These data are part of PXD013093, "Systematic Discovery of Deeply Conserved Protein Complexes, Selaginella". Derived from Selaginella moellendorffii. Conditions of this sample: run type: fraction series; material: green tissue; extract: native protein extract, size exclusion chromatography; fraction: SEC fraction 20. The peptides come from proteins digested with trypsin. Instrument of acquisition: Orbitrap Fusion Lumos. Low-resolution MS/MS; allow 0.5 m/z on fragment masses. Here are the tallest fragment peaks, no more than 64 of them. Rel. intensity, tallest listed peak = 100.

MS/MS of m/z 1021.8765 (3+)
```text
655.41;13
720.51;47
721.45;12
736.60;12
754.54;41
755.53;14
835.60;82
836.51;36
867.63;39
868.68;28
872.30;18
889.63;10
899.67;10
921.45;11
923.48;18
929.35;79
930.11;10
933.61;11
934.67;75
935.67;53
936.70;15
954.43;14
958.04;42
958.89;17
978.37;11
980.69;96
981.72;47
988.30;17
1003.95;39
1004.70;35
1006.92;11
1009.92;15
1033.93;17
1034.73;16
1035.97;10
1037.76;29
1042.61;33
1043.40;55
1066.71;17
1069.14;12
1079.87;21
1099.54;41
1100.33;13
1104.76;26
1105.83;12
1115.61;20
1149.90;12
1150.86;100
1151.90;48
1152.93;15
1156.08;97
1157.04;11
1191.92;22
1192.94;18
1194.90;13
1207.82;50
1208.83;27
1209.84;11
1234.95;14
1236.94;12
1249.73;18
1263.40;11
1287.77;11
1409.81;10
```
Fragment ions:
- 720.51: y6
- 835.60: y7 +D
- 934.67: y8 +V
- 1104.76: y10 +AV
- 1191.92: y11 +S
- 872.30: y16^2
- 929.35: y17^2 +N
- 1042.61: y20^2 +GIG
- 1099.54: y21^2 +L
- 1156.08: y22^2 +L
- 655.41: b6
- 754.54: b7 +V
- 867.63: b8 +L
- 1037.76: b10 +LG
- 1150.86: b11 +I
- 1207.82: b12 +G
- 980.69: b9 or b19^2
- 721.45: y6 iso1
- 755.53: b7 iso1
- 836.51: y7 iso1
- 868.68: b8 iso1
- 935.67: y8 iso1
- 1105.83: y10 iso1
- 1151.90: b11 iso1
- 1192.94: y11 iso1
- 1208.83: b12 iso1
Peptide matches: {"(-17.03)-QEDLEGVLLGIGNPLLDISAVVDPSFLEK": "high"}
Molecular formula: C139H223N31O46
Calculated monoisotopic mass: 3062.6063 Da
Intensity explained: 63%
Bonds covered: 13 of 28
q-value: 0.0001
Precursor neutral mass: 3062.608 Da
Order not fixed by the main ion series: Q1-G6, P14-I18, A20-V21, P24-K29